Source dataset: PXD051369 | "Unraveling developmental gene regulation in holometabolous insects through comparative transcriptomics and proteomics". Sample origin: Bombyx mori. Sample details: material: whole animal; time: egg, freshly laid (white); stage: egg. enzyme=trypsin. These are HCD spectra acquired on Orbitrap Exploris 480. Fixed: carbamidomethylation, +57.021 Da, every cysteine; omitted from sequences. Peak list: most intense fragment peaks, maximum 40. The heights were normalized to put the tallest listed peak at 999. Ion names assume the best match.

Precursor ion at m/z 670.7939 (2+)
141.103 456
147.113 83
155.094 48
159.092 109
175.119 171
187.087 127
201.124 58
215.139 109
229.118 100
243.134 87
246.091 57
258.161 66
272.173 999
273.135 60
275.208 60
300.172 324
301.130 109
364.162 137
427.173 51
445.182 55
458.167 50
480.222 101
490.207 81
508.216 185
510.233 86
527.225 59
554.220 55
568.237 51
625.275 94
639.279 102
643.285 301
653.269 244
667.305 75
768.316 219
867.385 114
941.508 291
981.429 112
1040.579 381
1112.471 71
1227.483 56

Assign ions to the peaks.
y1 +R = 175.119, y4 +YGD = 510.233, y5 +E = 639.279, y6 +E = 768.316, y7 +V = 867.385, y8 +N = 981.429, y9 +M = 1112.471, b2 +LD = 229.118, a2 = 201.124

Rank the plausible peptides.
{"LDMNVEEYGDR": 0.99}

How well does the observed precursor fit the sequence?
Calc. m/z 670.7930, error +1.4 ppm.

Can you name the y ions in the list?
y1, y4, y5, y6, y7, y8 and y9.